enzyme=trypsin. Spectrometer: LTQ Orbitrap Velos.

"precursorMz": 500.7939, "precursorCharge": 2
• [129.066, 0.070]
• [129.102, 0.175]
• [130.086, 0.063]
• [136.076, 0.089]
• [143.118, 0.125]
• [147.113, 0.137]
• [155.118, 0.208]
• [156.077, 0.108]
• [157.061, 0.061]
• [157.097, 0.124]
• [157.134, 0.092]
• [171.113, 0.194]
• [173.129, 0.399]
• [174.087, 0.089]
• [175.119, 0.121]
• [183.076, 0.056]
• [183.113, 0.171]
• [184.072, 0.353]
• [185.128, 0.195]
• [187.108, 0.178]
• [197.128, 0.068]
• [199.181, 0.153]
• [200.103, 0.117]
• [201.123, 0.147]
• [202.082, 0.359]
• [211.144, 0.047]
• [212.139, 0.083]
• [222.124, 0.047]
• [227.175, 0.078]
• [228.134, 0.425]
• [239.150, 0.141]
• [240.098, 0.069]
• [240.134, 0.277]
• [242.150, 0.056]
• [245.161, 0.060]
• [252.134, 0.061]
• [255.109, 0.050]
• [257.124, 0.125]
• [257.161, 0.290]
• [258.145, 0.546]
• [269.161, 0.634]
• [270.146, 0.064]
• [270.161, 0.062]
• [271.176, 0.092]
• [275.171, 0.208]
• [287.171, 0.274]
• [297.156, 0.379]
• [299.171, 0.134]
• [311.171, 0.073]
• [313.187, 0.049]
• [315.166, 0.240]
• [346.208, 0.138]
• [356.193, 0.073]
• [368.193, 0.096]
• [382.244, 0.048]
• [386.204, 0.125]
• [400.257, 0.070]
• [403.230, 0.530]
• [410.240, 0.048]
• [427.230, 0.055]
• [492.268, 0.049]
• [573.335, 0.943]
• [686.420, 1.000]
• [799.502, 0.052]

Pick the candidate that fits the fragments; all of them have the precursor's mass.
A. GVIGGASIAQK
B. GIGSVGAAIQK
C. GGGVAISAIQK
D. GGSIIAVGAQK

Chosen: D (GGSIIAVGAQK).

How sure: 99%
Assigned peaks: int(GA) 129.07 | y1-H2O 129.10 | y1-NH3 130.09 | int(AV-CO) 143.12 | y1 147.11 | int(VG) 157.10 | int(IA-CO) 157.13 | int(AV) 171.11 | int(SI-CO) 173.13 | a3 174.09 | int(SI-H2O) 183.11 | b3-H2O 184.07 | int(IA) 185.13 | int(II-CO) 199.18 | int(AQ) 200.10 | int(SI) 201.12 | b3 202.08 | int(II) 227.18 | int(AVG) 228.13 | int(GAQ) 257.12 | y2-H2O 257.16 | y2-NH3 258.15 | y2 275.17 | y6 2+ 287.17 | b4-H2O 297.16 | int(AVGA) 299.17 | b4 315.17 | y3 346.21 | int(VGAQ) 356.19 | y4-NH3 386.20 | y8 2+ 400.26 | y4 403.23 | b5-H2O 410.24 | y6 573.34 | y7 686.42 | y8 799.50